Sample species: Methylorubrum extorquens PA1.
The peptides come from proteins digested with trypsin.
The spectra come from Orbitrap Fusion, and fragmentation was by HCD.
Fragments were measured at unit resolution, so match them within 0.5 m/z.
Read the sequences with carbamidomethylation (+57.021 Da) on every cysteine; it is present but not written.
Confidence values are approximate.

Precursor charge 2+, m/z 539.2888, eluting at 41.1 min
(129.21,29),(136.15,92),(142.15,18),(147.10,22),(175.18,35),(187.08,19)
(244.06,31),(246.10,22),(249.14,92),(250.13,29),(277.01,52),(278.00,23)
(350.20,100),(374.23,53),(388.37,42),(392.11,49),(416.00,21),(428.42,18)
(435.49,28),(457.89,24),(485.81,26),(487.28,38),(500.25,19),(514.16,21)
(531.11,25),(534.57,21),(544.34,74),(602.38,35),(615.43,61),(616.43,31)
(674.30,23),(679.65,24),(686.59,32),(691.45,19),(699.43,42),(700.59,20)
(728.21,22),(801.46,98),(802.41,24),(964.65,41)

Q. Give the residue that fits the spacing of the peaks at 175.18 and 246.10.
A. The spacing of 70.92 matches alanine (A), whose residue mass is 71.04.

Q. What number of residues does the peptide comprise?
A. 11 residues in total.

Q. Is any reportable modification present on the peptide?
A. No.

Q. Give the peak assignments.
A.
m/z 175.18: y1 +R
m/z 246.10: y2 +A
m/z 374.23: y4 +GA
m/z 487.28: y5 +L
m/z 244.06: y5 2+
m/z 544.34: y6 +G
m/z 615.43: y7 +A
m/z 686.59: y8 +A
m/z 801.46: y9 +D
m/z 964.65: y10 +Y
m/z 392.11: b3 +LYD
m/z 249.14: a2
m/z 136.15: Imm-Y
m/z 616.43: y7 isotope
m/z 802.41: y9 isotope

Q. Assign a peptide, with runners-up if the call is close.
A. LYDAAGLGAAR
Confidence: 0.99

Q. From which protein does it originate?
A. Spermidine synthase (KEC54_10645, A0AAX3WKH5), residues 159 to 169; it is shared, with other genes numbering 1.